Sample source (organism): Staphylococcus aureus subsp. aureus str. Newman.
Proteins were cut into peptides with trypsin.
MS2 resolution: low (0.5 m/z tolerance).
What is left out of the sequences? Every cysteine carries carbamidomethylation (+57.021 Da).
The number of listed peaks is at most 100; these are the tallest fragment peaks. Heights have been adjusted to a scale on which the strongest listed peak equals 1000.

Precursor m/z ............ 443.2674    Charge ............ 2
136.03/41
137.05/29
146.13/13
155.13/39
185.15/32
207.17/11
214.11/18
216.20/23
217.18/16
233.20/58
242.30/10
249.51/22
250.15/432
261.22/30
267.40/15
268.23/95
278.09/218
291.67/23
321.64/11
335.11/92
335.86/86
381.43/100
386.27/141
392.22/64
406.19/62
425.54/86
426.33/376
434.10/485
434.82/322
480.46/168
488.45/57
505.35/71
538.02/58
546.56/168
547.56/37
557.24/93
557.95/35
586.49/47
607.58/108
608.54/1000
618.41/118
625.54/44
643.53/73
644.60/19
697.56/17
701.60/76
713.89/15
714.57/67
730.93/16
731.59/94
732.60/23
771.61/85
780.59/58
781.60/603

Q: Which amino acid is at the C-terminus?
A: Lysine [K].

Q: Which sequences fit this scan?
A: NYQVILK[+8.0142]
Confidence: 0.95
Not ruled out: NYQVLLK[+8.0142] - 0.05
The sequence fits with Ile and with Leu.

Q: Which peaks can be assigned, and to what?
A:
  136.03 imm. Y
  155.13 y1
  250.15 a2
  261.22 b2-NH3
  268.23 y2
  278.09 b2
  381.43 y3
  386.27 y6 2+
  406.19 b3
  434.10 precursor-H2O 2+
  480.46 y4
  488.45 b4-NH3
  505.35 b4
  608.54 y5
  618.41 b5
  714.57 b6-NH3
  731.59 b6
  732.60 b6 M+1
  771.61 y6

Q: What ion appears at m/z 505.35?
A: You are looking at b4 at m/z 505.35, which corresponds to the first 4 residues (NYQV), charge 1+.

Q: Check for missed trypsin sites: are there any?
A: Missed cleavages: none.